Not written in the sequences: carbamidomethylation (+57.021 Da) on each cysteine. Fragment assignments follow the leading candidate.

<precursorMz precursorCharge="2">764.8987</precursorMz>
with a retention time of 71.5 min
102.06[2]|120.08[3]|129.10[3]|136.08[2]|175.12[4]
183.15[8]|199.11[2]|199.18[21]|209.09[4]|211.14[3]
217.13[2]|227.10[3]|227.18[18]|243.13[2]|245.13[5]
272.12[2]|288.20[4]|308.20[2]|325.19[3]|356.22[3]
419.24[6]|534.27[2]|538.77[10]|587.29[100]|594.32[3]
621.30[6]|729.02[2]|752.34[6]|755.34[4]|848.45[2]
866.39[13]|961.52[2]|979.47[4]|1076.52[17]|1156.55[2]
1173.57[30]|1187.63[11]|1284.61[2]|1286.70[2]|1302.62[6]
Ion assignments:
y1 +R 175.12
y2 +L 288.20
y3 +M 419.24
y4 +D 534.27
y6 +M(+15.99)A 752.34
y7 +N 866.39
y8 +I 979.47
y9 +P 1076.52
y9++ 538.77
y10 +P 1173.57
y10++ 587.29
y11 +E 1302.62
b2 +LL 227.18
b3 +E 356.22
y10-NH3 1156.55
y11-H2O 1284.61
a2 199.18
internal-PI-CO 183.15
internal-EP-CO 199.11
internal-EP-H2O 209.09
internal-PI 211.14
internal-EP 227.10
internal-LE 243.13
internal-PPI 308.20
internal-PIN 325.19
imm E 102.06
Assignment: LLEPPINM(+15.99)ADMLR
Confidence: 0.90
Close rivals: LLEPPINMADM(+15.99)LR (0.05)
These differ only in where the modification sits.
Modifications: oxidation on M8 | Molecular formula: C66H113N17O20S2 | Theoretical neutral mass: 1527.7789 Da | Precursor error: +2.6 ppm | Explained intensity: 85% | Bonds covered: 10 of 12 | Observed mass: 1527.783 Da | Residues the ladder does not order: M8-A9

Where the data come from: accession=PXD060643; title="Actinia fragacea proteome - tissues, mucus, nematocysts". Sample origin: Actinia fragacea. Conditions of this sample: extract: SDT buffer protein extract, trypsin digest. The digestion used trypsin. MS2 spectra: HCD, acquired on Q Exactive HF.